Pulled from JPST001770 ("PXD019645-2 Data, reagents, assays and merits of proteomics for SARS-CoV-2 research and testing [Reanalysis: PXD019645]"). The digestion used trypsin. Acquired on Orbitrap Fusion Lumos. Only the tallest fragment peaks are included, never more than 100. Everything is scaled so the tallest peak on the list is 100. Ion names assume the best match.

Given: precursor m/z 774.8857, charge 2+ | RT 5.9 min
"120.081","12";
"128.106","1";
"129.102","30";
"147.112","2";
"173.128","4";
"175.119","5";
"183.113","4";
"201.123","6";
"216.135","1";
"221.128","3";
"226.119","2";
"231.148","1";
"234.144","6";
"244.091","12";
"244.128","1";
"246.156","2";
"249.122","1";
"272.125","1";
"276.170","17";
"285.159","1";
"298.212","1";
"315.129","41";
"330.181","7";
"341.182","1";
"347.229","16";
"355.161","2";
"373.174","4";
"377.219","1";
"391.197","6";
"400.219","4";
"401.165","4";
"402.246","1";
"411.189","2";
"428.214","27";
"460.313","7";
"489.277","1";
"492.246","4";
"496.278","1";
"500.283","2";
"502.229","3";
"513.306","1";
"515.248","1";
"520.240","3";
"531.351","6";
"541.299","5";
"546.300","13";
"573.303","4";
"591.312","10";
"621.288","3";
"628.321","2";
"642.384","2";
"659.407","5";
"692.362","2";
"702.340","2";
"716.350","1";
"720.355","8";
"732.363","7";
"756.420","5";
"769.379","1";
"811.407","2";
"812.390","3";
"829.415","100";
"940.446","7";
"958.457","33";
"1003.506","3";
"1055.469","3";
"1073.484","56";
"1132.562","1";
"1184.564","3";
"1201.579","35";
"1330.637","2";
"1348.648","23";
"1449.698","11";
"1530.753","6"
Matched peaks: 175.119 y1, 246.156 y2, 402.246 y4, 489.277 y5, 546.300 y6, 732.363 y8, 829.415 y9, 958.457 y10, 1073.484 y11, 1201.579 y12, 1348.648 y13, 1449.698 y14, 201.123 b2, 591.312 b5, 720.355 b6, 811.407 y9-18, 812.390 y9-17, 940.446 y10-18, 1055.469 y11-18, 1330.637 y13-18, 716.350 y14-18^2, 183.113 b2-18, 330.181 b3-18, 573.303 b5-18, 702.340 b6-18, 173.128 a2, 692.362 a6, 216.135 internal KD-28, 221.128 internal TF-28, 244.091 internal GEG, 244.128 internal KD, 249.122 internal TF, 276.170 internal FK, 355.161 internal KDE-18, 373.174 internal KDE, 377.219 internal TFK, 391.197 internal FKD, 492.246 internal TFKD, 520.240 internal FKDE, 120.081 immonium F
Top candidate: VTFKDEPGEGSGVAR (confidence 99%)
Precursor mass error: -0.7 ppm; Matched intensity: 68%; Bonds covered: 12 of 14; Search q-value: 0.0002; Neutral mass: 1547.757 Da; Residues whose order the peaks leave open: G8-E9, G12-V13